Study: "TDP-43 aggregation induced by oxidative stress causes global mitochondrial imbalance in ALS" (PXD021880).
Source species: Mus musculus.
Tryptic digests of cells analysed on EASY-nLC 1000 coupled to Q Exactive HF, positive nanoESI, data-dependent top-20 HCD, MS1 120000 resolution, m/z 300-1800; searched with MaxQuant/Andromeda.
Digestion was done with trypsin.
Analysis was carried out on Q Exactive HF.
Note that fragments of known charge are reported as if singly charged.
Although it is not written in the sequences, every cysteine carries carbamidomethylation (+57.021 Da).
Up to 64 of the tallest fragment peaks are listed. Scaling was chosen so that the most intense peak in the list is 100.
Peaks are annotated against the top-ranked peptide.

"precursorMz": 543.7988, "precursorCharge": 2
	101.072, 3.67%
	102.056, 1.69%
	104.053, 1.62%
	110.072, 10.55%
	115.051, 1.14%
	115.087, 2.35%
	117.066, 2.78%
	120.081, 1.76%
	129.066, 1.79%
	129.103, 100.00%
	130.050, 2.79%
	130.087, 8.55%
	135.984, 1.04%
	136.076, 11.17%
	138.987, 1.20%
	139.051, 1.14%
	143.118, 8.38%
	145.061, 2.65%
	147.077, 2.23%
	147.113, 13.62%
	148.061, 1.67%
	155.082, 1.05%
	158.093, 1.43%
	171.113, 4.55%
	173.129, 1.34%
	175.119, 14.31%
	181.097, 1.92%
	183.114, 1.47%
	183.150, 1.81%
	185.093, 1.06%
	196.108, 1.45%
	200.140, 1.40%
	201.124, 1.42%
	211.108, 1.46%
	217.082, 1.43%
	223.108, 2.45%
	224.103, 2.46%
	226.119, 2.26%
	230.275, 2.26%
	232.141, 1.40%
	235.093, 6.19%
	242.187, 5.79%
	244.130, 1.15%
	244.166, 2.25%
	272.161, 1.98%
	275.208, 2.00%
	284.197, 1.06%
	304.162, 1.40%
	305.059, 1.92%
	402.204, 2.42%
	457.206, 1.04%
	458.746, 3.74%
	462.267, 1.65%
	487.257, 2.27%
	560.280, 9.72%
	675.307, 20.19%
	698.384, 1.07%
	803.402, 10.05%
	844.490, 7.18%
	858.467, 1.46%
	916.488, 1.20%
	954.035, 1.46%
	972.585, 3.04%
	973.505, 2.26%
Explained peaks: 175.119 (y1), 304.162 (y2), 560.280 (y4), 675.307 (y5), 803.402 (y6), 402.204 (y6++), 916.488 (y7), 458.746 (y7++), 973.505 (y8), 487.257 (y8++), 171.113 (b2), 284.197 (b3), 158.093 (y1-NH3), 143.118 (a2), 101.072 (immonium Q), 102.056 (immonium E)
Ranking: {"LGLKDQQER": 0.99}
Formula: C45H79N15O16
Calculated monoisotopic mass: 1085.5829 Da
Intensity explained: 27%
Backbone bonds with an ion: 7 of 8
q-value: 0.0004
Protein: Nucleolar MIF4G domain-containing protein 1 (Nom1, Q3UFM5)
Protein positions: 673-681
Taxon: Mus musculus
Observed mass: 1085.583 Da
Residues whose order the peaks leave open: none